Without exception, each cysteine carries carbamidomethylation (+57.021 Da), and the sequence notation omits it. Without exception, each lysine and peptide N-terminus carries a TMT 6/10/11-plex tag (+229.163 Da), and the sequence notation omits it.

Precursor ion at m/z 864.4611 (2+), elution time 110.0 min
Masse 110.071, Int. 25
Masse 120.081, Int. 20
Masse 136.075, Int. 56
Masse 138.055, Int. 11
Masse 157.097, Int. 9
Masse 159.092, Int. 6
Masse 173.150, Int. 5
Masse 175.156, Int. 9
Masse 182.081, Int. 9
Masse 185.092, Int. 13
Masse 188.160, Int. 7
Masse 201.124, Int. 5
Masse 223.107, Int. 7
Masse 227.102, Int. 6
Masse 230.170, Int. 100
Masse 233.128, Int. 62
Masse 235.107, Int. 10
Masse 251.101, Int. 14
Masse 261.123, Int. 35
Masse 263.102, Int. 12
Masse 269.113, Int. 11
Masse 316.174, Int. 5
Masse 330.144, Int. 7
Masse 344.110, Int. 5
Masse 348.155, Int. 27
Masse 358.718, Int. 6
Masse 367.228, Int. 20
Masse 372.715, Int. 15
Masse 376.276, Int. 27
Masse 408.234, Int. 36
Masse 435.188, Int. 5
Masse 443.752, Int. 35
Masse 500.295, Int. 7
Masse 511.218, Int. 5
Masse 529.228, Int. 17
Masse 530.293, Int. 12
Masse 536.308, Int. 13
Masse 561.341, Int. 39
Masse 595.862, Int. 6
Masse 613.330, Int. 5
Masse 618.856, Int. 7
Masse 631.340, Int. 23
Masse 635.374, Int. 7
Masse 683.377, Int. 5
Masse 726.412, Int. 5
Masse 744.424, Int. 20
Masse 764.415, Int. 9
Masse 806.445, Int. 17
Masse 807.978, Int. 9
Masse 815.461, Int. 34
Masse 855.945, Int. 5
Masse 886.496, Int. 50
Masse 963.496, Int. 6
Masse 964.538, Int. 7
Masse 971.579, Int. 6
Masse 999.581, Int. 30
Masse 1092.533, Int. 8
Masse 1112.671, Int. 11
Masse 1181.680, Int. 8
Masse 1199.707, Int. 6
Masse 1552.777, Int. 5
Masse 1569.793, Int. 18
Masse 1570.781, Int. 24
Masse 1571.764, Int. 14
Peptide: HYTIAALLSPYSY
Assignment confidence: very high
Other candidates: -
Modified residues: only the fixed ones
Theoretical neutral mass: 1726.9133 Da
Precursor error: -3.3 ppm
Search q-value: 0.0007
Observed mass: 1726.908 Da
Termini: one end was not made by the enzyme
Annotation:
182.081  y1
269.113  y2
529.228  y4
367.228  b1
530.293  b2
631.340  b3
744.424  b4
815.461  b5
886.496  b6
443.752  b6²⁺
999.581  b7
500.295  b7²⁺
1112.671  b8
1199.707  b9
251.101  y2-H2O
511.218  y4-H2O
613.330  b3-H2O
726.412  b4-H2O
1181.680  b9-H2O
855.945  p-NH3²⁺
330.144  internal SPY-H2O
348.155  internal SPY
435.188  internal SPYS
110.071  Imm-H
136.075  Imm-Y
230.170  intact tag

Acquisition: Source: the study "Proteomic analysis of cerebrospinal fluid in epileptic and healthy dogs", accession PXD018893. The biological material was derived from Canis lupus familiaris. The peptides result from digestion with trypsin. Acquired on Q Exactive Plus.